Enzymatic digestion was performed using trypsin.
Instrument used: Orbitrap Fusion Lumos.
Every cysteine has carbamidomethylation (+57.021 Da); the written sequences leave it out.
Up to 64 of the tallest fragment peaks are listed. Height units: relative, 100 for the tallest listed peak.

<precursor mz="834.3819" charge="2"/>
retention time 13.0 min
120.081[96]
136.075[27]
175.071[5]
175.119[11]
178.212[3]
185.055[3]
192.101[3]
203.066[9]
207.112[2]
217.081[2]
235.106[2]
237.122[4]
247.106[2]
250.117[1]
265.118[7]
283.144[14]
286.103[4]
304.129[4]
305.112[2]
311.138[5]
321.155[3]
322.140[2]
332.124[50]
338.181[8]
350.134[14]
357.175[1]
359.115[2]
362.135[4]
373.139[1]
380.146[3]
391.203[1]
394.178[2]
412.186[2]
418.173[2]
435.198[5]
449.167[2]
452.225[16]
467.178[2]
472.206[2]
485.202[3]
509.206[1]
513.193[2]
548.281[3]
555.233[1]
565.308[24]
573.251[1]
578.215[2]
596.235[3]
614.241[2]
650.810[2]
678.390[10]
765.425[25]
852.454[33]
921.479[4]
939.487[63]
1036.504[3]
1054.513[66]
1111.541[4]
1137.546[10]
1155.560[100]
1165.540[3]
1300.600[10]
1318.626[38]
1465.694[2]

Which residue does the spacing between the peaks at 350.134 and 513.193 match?
The step is 163.059; tyrosine (Y) has residue mass 163.063 and matches it.

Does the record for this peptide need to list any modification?
Nope.

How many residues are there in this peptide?
It contains 14 residues.

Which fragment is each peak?
120.081: imm F | 136.075: imm Y | 175.071: a2 | 175.119: y1 | 185.055: b2-H2O | 203.066: b2 | 207.112: internal-SF-CO | 217.081: internal-TD | 235.106: internal-SF | 237.122: internal-YT-CO | 247.106: internal-YT-H2O | 265.118: internal-YT | 283.144: internal-FY-CO | 311.138: internal-FY | 321.155: y2-NH3 | 322.140: a3 | 332.124: b3-H2O | 338.181: y2 | 350.134: b3 | 362.135: internal-YTD-H2O | 380.146: internal-YTD | 394.178: internal-FYT-H2O | 412.186: internal-FYT | 435.198: y3-NH3 | 452.225: y3 | 467.178: internal-YTDS | 485.202: a4 | 513.193: b4 | 548.281: y4-NH3 | 565.308: y4 | 596.235: b5-H2O | 614.241: b5 | 650.810: y11-H2O 2+ | 678.390: y5 | 765.425: y6 | 852.454: y7 | 921.479: y8-H2O | 939.487: y8 | 1036.504: y9-H2O | 1054.513: y9 | 1137.546: y10-H2O | 1155.560: y10 | 1318.626: y11 | 1465.694: y12

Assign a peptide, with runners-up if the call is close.
DSFYTDSSSILNYR (confidence 99%)